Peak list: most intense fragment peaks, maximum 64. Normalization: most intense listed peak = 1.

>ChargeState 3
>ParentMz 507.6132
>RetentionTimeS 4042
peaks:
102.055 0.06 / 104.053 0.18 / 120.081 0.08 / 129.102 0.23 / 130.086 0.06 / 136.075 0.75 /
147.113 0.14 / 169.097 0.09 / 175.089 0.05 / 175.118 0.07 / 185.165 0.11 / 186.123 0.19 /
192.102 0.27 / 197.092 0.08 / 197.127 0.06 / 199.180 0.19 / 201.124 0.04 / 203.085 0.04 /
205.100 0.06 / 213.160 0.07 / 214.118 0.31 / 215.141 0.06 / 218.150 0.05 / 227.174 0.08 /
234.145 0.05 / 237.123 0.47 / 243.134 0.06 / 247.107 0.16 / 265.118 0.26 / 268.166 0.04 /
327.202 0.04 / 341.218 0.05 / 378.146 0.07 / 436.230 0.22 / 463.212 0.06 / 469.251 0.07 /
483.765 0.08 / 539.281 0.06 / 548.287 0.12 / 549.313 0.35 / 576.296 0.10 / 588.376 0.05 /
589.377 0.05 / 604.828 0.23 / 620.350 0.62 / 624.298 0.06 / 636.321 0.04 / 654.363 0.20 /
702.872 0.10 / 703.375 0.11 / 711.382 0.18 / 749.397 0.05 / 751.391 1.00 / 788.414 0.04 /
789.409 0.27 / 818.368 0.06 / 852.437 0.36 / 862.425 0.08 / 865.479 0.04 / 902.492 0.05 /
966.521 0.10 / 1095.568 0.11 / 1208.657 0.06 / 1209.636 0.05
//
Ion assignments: 102.055: E immonium, 129.102: y1-18, 130.086: y1-17, 136.075: Y immonium, 147.113: y1, 186.123: a2, 197.092: b2-17, 201.124: y2-17, 214.118: b2, 218.150: y2, 327.202: internal NVL, 483.765: y8^2, 539.281: y9-18^2, 548.287: y9^2, 604.828: y10^2, 624.298: y5, 654.363: y11^2, 702.872: y12-17^2, 703.375: y12-17^2+i, 711.382: y12^2, 865.479: y7, 966.521: y8, 1095.568: y9, 1208.657: y10
Possible identities:
#1 VNVLETLKEYNAK, 0.99
Formula: C68H113N17O22; Explained intensity: 36%; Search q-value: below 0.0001; Organism: Bacteroides intestinalis; Observed mass: 1519.818 Da
Probable second peptide in the scan: YTMALFNR (2+), giving 175.118: y1, 265.118: b2, 436.230: y3, 549.313: y4, 620.350: y5, 751.391: y6, 852.437: y7

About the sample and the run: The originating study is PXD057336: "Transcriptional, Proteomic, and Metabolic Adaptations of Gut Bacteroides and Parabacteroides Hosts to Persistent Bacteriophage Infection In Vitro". The proteins had been digested by trypsin. Note that the data were acquired on Orbitrap Exploris 480 with HCD fragmentation.